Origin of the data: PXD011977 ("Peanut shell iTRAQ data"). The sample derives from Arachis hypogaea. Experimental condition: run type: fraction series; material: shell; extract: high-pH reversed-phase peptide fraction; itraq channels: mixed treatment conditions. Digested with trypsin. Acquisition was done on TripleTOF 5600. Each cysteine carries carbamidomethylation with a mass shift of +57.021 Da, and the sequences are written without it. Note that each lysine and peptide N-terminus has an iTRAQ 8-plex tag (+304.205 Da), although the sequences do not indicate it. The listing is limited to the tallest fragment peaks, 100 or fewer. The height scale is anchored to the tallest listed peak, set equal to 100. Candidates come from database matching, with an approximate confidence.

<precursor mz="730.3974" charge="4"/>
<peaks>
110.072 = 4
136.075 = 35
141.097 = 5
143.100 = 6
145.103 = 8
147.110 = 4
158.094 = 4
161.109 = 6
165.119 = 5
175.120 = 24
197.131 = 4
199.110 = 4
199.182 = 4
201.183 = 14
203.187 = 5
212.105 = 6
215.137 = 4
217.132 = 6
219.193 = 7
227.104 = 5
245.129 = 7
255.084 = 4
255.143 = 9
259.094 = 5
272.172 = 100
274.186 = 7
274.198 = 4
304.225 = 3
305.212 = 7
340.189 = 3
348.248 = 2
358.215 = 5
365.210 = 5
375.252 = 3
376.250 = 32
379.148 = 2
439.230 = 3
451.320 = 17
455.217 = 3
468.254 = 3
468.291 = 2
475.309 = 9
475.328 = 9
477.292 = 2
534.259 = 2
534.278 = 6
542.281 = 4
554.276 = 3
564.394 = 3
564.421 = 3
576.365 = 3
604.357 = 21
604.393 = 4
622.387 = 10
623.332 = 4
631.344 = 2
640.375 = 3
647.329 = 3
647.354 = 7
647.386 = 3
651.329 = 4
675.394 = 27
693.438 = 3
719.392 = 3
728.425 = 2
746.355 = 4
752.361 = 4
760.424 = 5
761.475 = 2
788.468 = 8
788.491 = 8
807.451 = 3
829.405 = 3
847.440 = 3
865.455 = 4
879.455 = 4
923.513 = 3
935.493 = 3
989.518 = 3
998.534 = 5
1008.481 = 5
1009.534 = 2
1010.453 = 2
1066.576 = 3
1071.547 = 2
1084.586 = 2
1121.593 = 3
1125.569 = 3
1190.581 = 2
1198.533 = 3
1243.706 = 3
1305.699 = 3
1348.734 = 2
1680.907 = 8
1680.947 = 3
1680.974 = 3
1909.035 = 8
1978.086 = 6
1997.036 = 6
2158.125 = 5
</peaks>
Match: AVEALIEGRPNPEIDSYLIFDPR - very strong, 99%
Modified residues: only the fixed ones
Elemental formula: C125[13C]7H208N33[15N]O40
Precursor mass error: +3.9 ppm
Intensity explained: 55%
Backbone bonds with an ion: 14 of 22
Precursor neutral mass: 2917.560 Da
Order not shown by the fragments: I6-E13, F20-D21
What each peak is:
136.075 → immonium Y
158.094 → y_1-NH3
175.120 → y_1
199.110 → internal PE-CO
212.105 → internal PN
227.104 → internal PE
255.143 → y_2-NH3
272.172 → y_2
305.212 → tag ion
340.189 → internal PEI
348.248 → a_1
376.250 → b_1
455.217 → internal PEID
475.309 → b_2
534.259 → y_4
554.276 → y_9-H2O²⁺
576.365 → a_3
604.357 → b_3
647.354 → y_5
675.394 → b_4
719.392 → b_11-NH3²⁺
760.424 → y_6
788.491 → b_5
829.405 → y_14-H2O²⁺
923.513 → y_7
989.518 → b_16-H2O²⁺
998.534 → b_16²⁺
1071.547 → b_17-NH3²⁺
1125.569 → y_9
1680.907 → b_13
1909.035 → b_15
1978.086 → b_16-H2O